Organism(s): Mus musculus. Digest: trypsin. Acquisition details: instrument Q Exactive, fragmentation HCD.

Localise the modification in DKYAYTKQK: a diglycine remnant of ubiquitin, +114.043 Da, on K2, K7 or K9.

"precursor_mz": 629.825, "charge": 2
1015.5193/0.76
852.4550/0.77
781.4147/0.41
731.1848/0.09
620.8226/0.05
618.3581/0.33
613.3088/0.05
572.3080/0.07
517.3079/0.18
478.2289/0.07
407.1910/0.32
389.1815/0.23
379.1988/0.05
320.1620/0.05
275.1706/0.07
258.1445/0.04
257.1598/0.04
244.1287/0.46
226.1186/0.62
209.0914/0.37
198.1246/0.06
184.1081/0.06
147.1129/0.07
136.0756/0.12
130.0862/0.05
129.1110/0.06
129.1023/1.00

When tested against y_1 at 147.1129 and y_2 at 275.1706, the placement at K7 holds and the placement at K9 does not. The fragment evidence, b_2 at 244.1287, y_6 at 852.4550 and y_7 at 1015.5193, agrees with K7 but not with K2. site: K7 | peptide: DKYAYTK(+114.04)QK.

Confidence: almost certain
Peaks accounted for: 129.1023 y_1-H2O, 130.0862 y_1-NH3, 136.0756 imm(Y), 147.1129 y_1, 226.1186 b_2-H2O, 244.1287 b_2, 257.1598 y_2-H2O, 258.1445 y_2-NH3, 275.1706 y_2, 379.1988 a_3, 389.1815 b_3-H2O, 407.1910 b_3, 478.2289 b_4, 517.3079 y_3, 572.3080 y_8^2, 618.3581 y_4, 620.8226 precursor-H2O^2, 781.4147 y_5, 852.4550 y_6, 1015.5193 y_7